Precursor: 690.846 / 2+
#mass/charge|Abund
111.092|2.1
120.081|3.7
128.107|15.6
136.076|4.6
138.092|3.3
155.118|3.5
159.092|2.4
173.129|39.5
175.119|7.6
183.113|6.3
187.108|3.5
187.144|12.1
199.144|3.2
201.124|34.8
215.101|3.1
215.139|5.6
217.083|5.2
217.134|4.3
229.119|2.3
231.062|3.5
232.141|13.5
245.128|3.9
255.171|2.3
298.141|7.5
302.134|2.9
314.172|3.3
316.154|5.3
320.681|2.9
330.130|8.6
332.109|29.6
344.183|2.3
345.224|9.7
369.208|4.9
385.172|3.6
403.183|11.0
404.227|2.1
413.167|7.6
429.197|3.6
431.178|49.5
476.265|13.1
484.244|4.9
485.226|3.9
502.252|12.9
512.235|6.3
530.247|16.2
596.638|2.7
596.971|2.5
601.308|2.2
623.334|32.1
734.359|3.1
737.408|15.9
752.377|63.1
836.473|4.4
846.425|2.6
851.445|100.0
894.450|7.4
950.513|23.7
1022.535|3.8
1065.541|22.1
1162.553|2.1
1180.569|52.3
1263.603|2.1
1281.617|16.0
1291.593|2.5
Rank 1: VTDDVVEFMLGR
Posterior probability: 0.99
Next best: none
Theoretical neutral mass: 1379.6755 Da
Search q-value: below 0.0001
Protein match: Glycine--tRNA ligase beta subunit (glyS, Q7MB99)
Residues: 520-531
Species: Photorhabdus laumondii
Neutral mass: 1379.677 Da
Peak identities:
ion	m/z
y7	851.45
y6	752.38
y10	1180.57
b4	431.18
a2	173.13
b2	201.12
y5	623.33
int(TDD)	332.11
y8	950.51
y9	1065.54
b5	530.25
y11	1281.62
y2	232.14
y4	476.27
a5	502.25
a4	403.18
y3	345.22
int(DDV)	330.13
y1	175.12
b4-H2O	413.17
b3-H2O	298.14
b5-H2O	512.24
b2-H2O	183.11
b3	316.15
int(TD)	217.08
int(ML-CO)	217.13
int(ML)	245.13
imm(F)	120.08
int(DDVV)	429.20
int(DV-CO)	187.11
int(DD)	231.06
int(DVV)	314.17
int(VV)	199.14
int(DV)	215.10
y6-H2O	734.36
int(VE)	229.12
y10-H2O	1162.55
y11-H2O	1263.60

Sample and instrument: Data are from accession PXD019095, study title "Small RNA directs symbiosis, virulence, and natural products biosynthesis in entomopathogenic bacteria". The sample is from Photorhabdus laumondii. The study examines how the Hfq-dependent small RNA ArcZ controls specialized metabolite production in entomopathogenic bacteria by base-pairing with the mRNA of the repressor HexA. Label-free proteomics of bacterial cell pellets was used alongside transcriptomics to describe the regulon. Digestion enzyme: trypsin. Measurements were performed with Q Exactive as the instrument.